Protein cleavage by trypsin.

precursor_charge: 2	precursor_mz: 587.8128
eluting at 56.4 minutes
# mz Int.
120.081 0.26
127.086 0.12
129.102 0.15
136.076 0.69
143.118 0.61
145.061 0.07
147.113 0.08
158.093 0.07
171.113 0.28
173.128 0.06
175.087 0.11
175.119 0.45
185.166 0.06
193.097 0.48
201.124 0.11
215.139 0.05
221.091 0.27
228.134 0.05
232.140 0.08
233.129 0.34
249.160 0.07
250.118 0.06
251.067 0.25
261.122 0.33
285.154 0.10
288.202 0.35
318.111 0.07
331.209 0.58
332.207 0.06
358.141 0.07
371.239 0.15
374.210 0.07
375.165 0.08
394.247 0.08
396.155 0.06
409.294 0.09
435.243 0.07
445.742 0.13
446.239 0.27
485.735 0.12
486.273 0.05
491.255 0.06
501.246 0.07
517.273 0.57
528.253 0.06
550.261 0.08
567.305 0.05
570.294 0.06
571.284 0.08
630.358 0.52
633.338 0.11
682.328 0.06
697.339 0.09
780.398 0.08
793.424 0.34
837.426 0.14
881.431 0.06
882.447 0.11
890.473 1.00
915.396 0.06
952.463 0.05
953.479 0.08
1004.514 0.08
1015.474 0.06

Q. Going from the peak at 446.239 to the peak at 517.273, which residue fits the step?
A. The residue matching the gap of 71.034 is alanine (A), residue mass 71.037.

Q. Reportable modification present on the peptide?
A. No modification to report.

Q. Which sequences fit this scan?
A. GLNPYIADVGR, probability 0.99

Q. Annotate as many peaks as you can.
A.
  175.119 y1
  232.140 y2
  331.209 y3
  446.239 y4
  517.273 y5
  630.358 y6
  793.424 y7
  890.473 y8
  445.742 y8++
  1004.514 y9
  171.113 b2
  285.154 b3
  158.093 y1-NH3
  528.253 b5-NH3
  143.118 a2
  228.134 internal-LN
  233.129 internal-PY-CO
  261.122 internal-PY
  374.210 internal-PYI
  375.165 internal-NPY
  136.076 Y immonium

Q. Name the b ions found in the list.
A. b2 and b3.